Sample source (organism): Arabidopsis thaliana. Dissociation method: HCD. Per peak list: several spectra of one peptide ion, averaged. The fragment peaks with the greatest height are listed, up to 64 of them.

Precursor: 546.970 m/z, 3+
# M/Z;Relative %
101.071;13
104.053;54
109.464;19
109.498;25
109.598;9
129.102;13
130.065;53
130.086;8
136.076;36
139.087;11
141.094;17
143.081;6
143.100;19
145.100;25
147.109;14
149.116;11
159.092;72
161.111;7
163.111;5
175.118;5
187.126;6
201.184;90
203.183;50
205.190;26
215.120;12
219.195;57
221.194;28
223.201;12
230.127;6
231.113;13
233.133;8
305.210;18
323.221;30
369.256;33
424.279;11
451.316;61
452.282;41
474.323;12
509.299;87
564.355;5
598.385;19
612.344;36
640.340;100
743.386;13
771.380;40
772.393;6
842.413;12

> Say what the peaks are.
451.32 (y1) | 598.39 (y2) | 452.28 (b1) | 509.30 (b2) | 640.34 (b3) | 771.38 (b4) | 842.41 (b5) | 424.28 (a1) | 612.34 (a3) | 743.39 (a4) | 101.07 (imm(Q)) | 104.05 (imm(M)) | 305.21 (intact tag) | 772.39 (b4 M+1)

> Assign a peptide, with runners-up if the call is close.
[+304.2054]-FGMMAAQFK[+304.2054]
Confidence in the match: 99%

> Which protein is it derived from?
NAD(P)H dehydrogenase (quinone) FQR1 (FQR1, Q9LSQ5), residues 82 to 90; the same sequence is also encoded elsewhere (other genes: 1).

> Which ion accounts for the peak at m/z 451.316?
m/z 451.316: y1, the last residue (K), charge 1+.

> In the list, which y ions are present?
y1 and y2.

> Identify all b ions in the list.
b1, b2, b3, b4 and b5.